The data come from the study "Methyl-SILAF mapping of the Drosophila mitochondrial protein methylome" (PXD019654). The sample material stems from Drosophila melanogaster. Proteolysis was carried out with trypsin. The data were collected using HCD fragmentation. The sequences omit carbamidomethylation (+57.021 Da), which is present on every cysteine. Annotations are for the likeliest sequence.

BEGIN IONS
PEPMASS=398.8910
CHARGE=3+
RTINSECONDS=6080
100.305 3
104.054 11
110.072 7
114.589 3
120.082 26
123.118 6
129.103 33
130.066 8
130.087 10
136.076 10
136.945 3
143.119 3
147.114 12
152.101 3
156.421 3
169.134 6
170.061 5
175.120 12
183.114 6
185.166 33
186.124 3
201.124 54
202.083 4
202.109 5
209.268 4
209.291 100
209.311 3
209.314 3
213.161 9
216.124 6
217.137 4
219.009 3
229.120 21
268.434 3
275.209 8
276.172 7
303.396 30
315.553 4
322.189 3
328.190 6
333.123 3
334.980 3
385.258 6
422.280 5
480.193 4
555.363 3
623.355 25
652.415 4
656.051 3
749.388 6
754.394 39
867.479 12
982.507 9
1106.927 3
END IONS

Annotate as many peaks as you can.
| m/z | ion |
|---|---|
| 104.054 | imm. M |
| 120.082 | imm. F |
| 129.103 | y(1)-H2O |
| 130.087 | y(1)-NH3 |
| 147.114 | y(1) |
| 185.166 | a(2) |
| 213.161 | b(2) |
| 275.209 | y(2) |
| 328.190 | b(3) |
| 333.123 | int(MSN) |
| 422.280 | y(3) |
| 480.193 | int(MSNF) |
| 623.355 | y(5) |
| 754.394 | y(6) |
| 867.479 | y(7) |
| 982.507 | y(8) |

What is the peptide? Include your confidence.
1. VLDLMSNFKK	0.99

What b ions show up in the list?
b2 and b3.

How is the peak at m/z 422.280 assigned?
m/z 422.280 = y(3); the last 3 residues (FKK), charge 1+.

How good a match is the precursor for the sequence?
Error in ppm: +2.8 (calculated m/z 398.8899).

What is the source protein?
D-2-hydroxyglutarate dehydrogenase, mitochondrial (CG3835, A0A0F6QCQ6), residues 249 to 258; it is shared, with other genes numbering 1.